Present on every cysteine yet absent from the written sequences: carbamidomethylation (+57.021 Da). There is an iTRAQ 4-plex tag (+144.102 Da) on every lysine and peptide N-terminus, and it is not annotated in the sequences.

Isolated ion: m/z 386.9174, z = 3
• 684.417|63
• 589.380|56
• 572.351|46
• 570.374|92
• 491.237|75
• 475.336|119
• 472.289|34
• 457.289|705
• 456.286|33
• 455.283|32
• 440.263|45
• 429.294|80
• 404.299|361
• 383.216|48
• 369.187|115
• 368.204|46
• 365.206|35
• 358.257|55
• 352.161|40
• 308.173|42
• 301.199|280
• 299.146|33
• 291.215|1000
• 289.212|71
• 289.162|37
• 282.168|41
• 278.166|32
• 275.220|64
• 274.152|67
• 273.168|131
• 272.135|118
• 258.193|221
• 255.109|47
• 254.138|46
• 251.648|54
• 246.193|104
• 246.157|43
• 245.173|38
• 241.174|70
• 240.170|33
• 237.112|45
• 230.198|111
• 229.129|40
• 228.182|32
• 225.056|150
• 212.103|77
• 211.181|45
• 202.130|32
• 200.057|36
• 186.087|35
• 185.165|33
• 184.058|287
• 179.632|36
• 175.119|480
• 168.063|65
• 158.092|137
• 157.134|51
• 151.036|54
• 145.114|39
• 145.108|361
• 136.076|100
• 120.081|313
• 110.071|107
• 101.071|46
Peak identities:
291.215  y1
457.289  b3
145.108  tag ion
404.299  y2
258.193  b1
158.092  internal NA-CO
475.336  y3
230.198  a1
570.374  b4
429.294  a3
684.417  b5
589.380  y4
358.257  a2
572.351  y4-NH3
101.071  imm. Q
440.263  b3-NH3
186.087  internal NA
Best candidate: IQALNALK (prob. 90%)
Theoretical neutral mass: 1157.7376 Da; Bonds covered: 6 of 7; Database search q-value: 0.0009; Protein: Armadillo repeat-containing protein 12 (Armc12, Q80X86); Position in protein: 128-135; Protein's organism: Mus musculus; Observed mass: 1157.730 Da

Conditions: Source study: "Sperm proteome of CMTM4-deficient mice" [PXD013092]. This sample is of Mus musculus origin. The sample: material: sperm; itraq mix: Cmtm4 knockout and wild type. Protease used: trypsin. The mass spectrometer was Q Exactive.